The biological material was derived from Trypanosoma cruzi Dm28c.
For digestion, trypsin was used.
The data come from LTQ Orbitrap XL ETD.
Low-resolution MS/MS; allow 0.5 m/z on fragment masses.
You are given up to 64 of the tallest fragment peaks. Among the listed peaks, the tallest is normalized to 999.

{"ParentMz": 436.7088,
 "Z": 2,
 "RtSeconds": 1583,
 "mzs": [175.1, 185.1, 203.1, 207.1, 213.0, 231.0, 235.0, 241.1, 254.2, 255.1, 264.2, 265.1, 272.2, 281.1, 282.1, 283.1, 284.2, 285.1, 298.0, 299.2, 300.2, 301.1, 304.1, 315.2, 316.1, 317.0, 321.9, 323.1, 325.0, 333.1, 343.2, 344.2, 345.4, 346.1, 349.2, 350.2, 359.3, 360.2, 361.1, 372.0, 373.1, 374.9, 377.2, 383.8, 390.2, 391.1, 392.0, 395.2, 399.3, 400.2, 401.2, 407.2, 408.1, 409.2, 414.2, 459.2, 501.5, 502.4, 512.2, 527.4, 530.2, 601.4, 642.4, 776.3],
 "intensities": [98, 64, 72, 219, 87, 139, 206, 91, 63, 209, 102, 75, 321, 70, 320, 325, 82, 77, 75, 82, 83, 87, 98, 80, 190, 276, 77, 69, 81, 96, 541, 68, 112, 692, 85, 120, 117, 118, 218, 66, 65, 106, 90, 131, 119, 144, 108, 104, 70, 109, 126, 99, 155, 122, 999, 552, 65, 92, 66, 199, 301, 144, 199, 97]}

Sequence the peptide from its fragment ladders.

The precursor appears at m/z 436.7088 with charge 2+; its neutral mass is 871.403 Da.

y ladder from the C-terminus, baseline water + proton = 19.018:
y1 175.1: +156.1 = R
y2 272.2: +97.1 = P
y3 343.2: +71.0 = A
y4 414.2: +71.0 = A
y5 527.4: +113.2 = L/I
y6 642.4: +115.0 = D
Spacing between the final y ion and MH+: 230.0 = a gap (could be D + D, or E + T, or M + V, in either order)

b ladder from the N-terminus, baseline proton = 1.007:
b2 231.0: +230.0 = a gap (could be D + D, or E + T, or M + V, in either order)
b3 346.1: +115.1 = D
b4 459.2: +113.1 = L/I
b5 530.2: +71.0 = A
b6 601.4: +71.2 = A
Subtracting water and the last b ion from MH+: 253.0 = a gap (could be P + R, in either order)

Sequence with mass gaps: {230.0}DLAAPR. Read L as L or I.

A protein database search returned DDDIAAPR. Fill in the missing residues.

230.0 Da is DD, whose residues add up to 230.054.
Total: 871.404 Da calculated, 871.403 Da from the precursor.

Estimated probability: 99%
Interpreted peaks:
* 175.1 = y1
* 203.1 = a2
* 213.0 = b2-H2O
* 231.0 = b2
* 254.2 = y2-H2O
* 264.2 = y5 2+
* 272.2 = y2
* 321.9 = y6 2+
* 343.2 = y3
* 346.1 = b3
* 414.2 = y4
* 459.2 = b4
* 512.2 = b5-H2O
* 527.4 = y5
* 530.2 = b5
* 601.4 = b6
* 642.4 = y6